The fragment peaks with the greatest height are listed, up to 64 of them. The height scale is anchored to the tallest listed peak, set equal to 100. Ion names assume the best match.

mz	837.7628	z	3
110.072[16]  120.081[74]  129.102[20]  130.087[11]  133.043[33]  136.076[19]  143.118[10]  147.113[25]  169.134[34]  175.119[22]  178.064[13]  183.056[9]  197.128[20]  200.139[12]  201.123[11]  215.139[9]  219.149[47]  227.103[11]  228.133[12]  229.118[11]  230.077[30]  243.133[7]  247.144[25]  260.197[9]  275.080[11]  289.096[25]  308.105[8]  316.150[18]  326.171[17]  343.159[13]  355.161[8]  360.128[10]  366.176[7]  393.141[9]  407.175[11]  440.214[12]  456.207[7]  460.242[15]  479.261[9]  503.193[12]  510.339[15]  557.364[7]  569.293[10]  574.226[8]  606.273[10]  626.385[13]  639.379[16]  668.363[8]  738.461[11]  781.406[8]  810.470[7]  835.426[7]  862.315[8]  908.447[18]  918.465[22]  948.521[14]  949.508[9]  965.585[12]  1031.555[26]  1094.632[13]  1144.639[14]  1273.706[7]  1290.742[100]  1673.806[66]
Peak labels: [(147.113, "y1+ +K"), (260.197, "y2+ +I"), (510.339, "y4+ +HI"), (639.379, "y5+ +E"), (738.461, "y6+ +V"), (965.585, "y8+ +NI"), (1094.632, "y9+ +E"), (1290.742, "y11+ +PV"), (247.144, "b2+ +VF"), (407.175, "b3+ +C(+57.02)"), (606.273, "b5+ +QA"), (129.102, "y1-H2O+"), (130.087, "y1-NH3+"), (1273.706, "y11-NH3+"), (219.149, "a2+"), (326.171, "int. DIP"), (343.159, "int. NID"), (366.176, "int. VEH"), (440.214, "int. PVEN"), (479.261, "int. IVEH"), (503.193, "int. C(+57.02)NID"), (110.072, "imm H"), (120.081, "imm F"), (133.043, "imm C(cam)")]
Peptide call: VFC(+57.02)QAC(+57.02)NIDIPVENIVEHIIK (0.99)
Monoisotopic mass: 2510.2662 Da | Precursor error: +0.2 ppm | Share of listed intensity explained: 47% | Bonds covered: 11 of 20 | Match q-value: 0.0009 | Observed mass: 2510.267 Da

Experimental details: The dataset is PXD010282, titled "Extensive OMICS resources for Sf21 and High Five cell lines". The study covers Spodoptera frugiperda and Trichoplusia ni. Sample conditions: strain: Sf21; material: cells; extract: tryptic peptides, high pH reversed-phase prefractionated; method: MaxQuant Andromeda peak list, HCD FTMS. Proteolysis was carried out with trypsin. Fragments with a clear isotope pattern were recalculated as singly charged ions.